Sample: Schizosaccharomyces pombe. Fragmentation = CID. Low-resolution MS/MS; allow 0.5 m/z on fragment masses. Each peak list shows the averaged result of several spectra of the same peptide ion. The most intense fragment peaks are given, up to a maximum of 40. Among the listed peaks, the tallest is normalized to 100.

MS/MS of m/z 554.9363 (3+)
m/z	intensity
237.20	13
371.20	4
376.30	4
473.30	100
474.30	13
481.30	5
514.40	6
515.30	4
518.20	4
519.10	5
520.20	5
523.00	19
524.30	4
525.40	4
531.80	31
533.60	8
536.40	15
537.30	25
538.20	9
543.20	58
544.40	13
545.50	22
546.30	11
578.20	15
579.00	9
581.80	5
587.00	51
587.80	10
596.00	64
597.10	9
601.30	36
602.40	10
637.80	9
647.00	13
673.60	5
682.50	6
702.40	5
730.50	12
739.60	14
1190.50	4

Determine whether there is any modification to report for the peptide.
None to report.

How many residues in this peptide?
Peptide length = 17 residues.

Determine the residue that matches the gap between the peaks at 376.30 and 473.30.
Subtraction gives 97.00, which matches the residue mass of proline (P) (97.05).

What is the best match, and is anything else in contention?
ANNAAHPVDATGAPSNR
Reliability: confident, 99%

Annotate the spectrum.
376.30 y3; 473.30 y4; 237.20 y4^2+; 601.30 y6; 702.40 y7; 543.20 y11^2+; 647.00 y13^2+; 682.50 y14^2+; 739.60 y15^2+; 371.20 b4; 481.30 b10^2+; 531.80 b11^2+; 1190.50 b13; 596.00 b13^2+; 637.80 y13-H2O^2+; 673.60 y14-H2O^2+; 730.50 y15-H2O^2+; 523.00 b11-H2O^2+; 587.00 b13-H2O^2+; 474.30 y4 iso1; 602.40 y6 iso1

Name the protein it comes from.
Ribosome-associated protein oga1 (oga1, O42914), residues 95 to 111.

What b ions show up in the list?
b4, b10, b11 and b13.

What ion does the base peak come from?
Peak m/z 473.30 -> y4: the last 4 residues (PSNR), charge 1+.